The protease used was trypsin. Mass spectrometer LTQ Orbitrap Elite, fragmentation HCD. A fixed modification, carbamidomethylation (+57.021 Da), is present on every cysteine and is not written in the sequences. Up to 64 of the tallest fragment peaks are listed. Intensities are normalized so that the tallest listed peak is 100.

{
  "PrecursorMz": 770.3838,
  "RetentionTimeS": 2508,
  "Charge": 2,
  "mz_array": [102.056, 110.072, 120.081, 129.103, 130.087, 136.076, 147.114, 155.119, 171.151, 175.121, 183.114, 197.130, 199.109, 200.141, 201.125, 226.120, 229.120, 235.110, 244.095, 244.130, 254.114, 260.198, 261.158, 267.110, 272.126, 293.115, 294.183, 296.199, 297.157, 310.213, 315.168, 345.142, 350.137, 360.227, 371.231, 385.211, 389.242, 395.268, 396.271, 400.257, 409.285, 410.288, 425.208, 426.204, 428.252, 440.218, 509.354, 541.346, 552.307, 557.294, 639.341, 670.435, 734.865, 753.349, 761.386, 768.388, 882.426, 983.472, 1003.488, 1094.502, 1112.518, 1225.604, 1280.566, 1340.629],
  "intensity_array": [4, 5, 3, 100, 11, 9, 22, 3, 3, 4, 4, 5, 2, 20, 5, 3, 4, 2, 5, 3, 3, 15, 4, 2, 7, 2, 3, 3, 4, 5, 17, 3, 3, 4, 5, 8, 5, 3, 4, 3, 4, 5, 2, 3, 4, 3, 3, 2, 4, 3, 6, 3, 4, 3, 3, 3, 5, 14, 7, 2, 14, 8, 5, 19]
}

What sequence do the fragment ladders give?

With a charge of 2+, the precursor at m/z 770.3838 amounts to 1538.753 Da as a neutral molecule.

y series, C-terminal residue first, counted from water plus a proton (19.018):
y1 147.114: +128.096 = K
y2 260.198: +113.084 = L/I
y3 389.242: +129.044 = E
y4 552.307: +163.065 = Y
y5 639.341: +87.034 = S
y6 768.388: +129.047 = E
y7 882.426: +114.038 = N
y8 983.472: +101.046 = T
y9 1112.518: +129.046 = E
y10 1225.604: +113.086 = L/I
y11 1340.629: +115.025 = D
Step from the last y ion to MH+: 199.13 = a gap that fits A + K (order open)

The b series is read from the N-terminus and starts from a proton (1.007):
b2 200.141: +199.134 = a gap that fits A + K (order open)
b3 315.168: +115.027 = D
b4 428.252: +113.084 = L/I
b5 557.294: +129.042 = E
b? 1280.566: +723.272 = unidentified residues
Mass difference, last b ion to MH+ minus H2O: 241.18 = a gap that fits K + L/I (order open)

Putting the steps together: <gap 199.134>DLETNESYELK. This is not a full sequence. Mass does not tell L from I, so L stands for either.

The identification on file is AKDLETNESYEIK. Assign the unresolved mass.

Gap 199.134 -> AK (199.132)
Calculated mass 1538.746 Da; observed 1538.753 Da.

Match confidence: 99%
Fragment assignments: [(147.114, "y1"), (260.198, "y2"), (389.242, "y3"), (552.307, "y4"), (639.341, "y5"), (768.388, "y6"), (882.426, "y7"), (983.472, "y8"), (1112.518, "y9"), (1225.604, "y10"), (1340.629, "y11"), (734.865, "y12++"), (200.141, "b2"), (315.168, "b3"), (428.252, "b4"), (557.294, "b5"), (1280.566, "b11"), (129.103, "y1-H2O"), (130.087, "y1-NH3"), (371.231, "y3-H2O"), (1094.502, "y9-H2O"), (183.114, "b2-NH3"), (297.157, "b3-H2O"), (400.257, "a4"), (761.386, "precursor-H2O++"), (201.125, "internal-DL-CO"), (229.120, "internal-DL"), (244.095, "internal-NE"), (244.130, "internal-KD"), (293.115, "internal-YE"), (345.142, "internal-ETN"), (102.056, "imm E"), (136.076, "imm Y")]